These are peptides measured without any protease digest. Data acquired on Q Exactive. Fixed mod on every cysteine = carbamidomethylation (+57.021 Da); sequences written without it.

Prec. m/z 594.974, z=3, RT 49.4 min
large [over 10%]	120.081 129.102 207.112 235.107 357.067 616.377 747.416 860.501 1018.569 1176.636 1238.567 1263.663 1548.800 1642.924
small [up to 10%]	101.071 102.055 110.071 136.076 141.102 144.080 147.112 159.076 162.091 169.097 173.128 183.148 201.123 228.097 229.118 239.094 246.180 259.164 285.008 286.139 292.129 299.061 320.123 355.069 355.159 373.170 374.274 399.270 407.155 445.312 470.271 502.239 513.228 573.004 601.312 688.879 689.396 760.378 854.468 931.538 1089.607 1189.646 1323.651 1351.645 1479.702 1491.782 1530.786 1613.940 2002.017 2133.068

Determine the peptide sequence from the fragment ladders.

The 3+ precursor ion, m/z 594.974, has neutral mass 1781.900 Da.

We read the y series from the C-terminus, starting from water plus a proton (19.018):
y1 147.112: +128.094 = K
y2 246.180: +99.068 = V
y3 374.274: +128.094 = K
y4 445.312: +71.038 = A
y6 616.377: +171.065 = a gap (could be G + N, in either order)
y7 747.416: +131.039 = M
y8 860.501: +113.085 = L/I
y9 931.538: +71.037 = A
y10 1018.569: +87.031 = S
y11 1089.607: +71.038 = A
y12 1176.636: +87.029 = S
y13 1263.663: +87.027 = S
y15 1491.782: +228.119 = a gap (could be D + L/I, or E + V, in either order)
y16 1548.800: +57.018 = G
How far from the last y ion to MH+? 234.11 = a gap (could be A + Y, or F + S, or H + P, in either order)

b-ion ladder, read starting at the N-terminus, from a single proton (1.007):
b2 235.107: +234.100 = a gap (could be A + Y, or F + S, or H + P, in either order)
b3 292.129: +57.022 = G
b4 407.155: +115.026 = D

The complement of y 1263.663 lies 113.10 from b 407.155: L/I

These singly charged ions give only part of the sequence: (234.100 Da)GDLSSASALM(171.065 Da)AKVK. L is written for L/I.

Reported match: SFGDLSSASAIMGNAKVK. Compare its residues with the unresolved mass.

234.100 = SF (calculated 234.100)
171.065 = GN (calculated 171.064)
Whole peptide: calculated 1781.898 Da, measured 1781.900.

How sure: secure
Peak assignments:
- 147.112: y1 +K
- 246.180: y2 +V
- 374.274: y3 +K
- 445.312: y4 +A
- 616.377: y6 +GN
- 747.416: y7 +M
- 860.501: y8 +I
- 931.538: y9 +A
- 1018.569: y10 +S
- 1089.607: y11 +A
- 1176.636: y12 +S
- 1263.663: y13 +S
- 688.879: y14++ +L
- 1491.782: y15 +D
- 1548.800: y16 +G
- 235.107: b2 +SF
- 292.129: b3 +G
- 407.155: b4 +D
- 129.102: y1-H2O
- 1530.786: y16-H2O
- 207.112: a2
- 159.076: int SA
- 173.128: int LS-CO
- 201.123: int LS
- 229.118: int DL
- 286.139: int GDL
- 320.123: int FGD
- 373.170: int GDLS
- 120.081: immonium F